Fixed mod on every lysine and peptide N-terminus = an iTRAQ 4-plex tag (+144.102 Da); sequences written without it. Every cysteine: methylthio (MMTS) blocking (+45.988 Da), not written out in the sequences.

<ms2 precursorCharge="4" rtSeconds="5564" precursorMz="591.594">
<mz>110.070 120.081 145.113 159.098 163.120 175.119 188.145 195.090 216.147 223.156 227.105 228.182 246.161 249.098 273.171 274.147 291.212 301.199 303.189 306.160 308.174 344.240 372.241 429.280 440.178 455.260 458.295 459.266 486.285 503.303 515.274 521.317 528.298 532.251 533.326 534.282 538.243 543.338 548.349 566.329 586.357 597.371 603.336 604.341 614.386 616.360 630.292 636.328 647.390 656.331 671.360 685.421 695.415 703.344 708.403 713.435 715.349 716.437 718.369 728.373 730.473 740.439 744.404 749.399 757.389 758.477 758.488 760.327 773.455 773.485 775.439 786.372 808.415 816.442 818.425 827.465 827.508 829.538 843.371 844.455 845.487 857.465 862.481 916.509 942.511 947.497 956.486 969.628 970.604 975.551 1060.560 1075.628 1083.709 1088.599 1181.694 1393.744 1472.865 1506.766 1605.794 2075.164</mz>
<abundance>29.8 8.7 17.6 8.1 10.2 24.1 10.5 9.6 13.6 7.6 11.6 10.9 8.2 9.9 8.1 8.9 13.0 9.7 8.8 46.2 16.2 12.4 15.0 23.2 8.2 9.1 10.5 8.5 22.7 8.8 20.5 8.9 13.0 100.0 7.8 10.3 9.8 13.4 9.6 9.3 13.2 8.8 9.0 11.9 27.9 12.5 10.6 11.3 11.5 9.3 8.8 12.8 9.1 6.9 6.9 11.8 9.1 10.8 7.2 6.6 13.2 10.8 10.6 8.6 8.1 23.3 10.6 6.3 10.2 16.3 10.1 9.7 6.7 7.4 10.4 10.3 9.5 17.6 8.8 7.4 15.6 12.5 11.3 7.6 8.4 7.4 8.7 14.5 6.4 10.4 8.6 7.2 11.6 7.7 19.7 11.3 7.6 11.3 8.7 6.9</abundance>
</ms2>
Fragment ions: 110.070 [imm H]; 175.119 [y1]; 216.147 [b1]; 273.171 [b2]; 306.160 [y2]; 308.174 [internal LGH]; 344.240 [a3]; 372.241 [b3]; 429.280 [b6^2]; 486.285 [b4]; 532.251 [y4]; 543.338 [internal GVNK]; 758.477 [b5]; 786.372 [y6-17]; 843.371 [y7-17]; 1083.709 [b8]; 1393.744 [y12]
Candidate peptides:
1) AGVNKVILLGHLGRDPEMR, 99%
Modifications: only the fixed ones | Monoisotopic mass: 2362.3511 Da | Bond coverage: 11 of 18 | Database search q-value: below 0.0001 | Measured neutral mass: 2362.347 Da | Order not shown by the fragments: L9-D15, P16-E17

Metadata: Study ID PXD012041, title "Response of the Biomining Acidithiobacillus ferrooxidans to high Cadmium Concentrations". organism=Acidithiobacillus ferrooxidans ATCC 53993. Sample details: strain: ATCC 53993; material: cells; itraq mix: control (114), adapted to 100 mM CdSO4 (115), 60 min shock in 75 mM CdSO4 (116). enzyme=trypsin. For these measurements the instrument was TripleTOF 5600.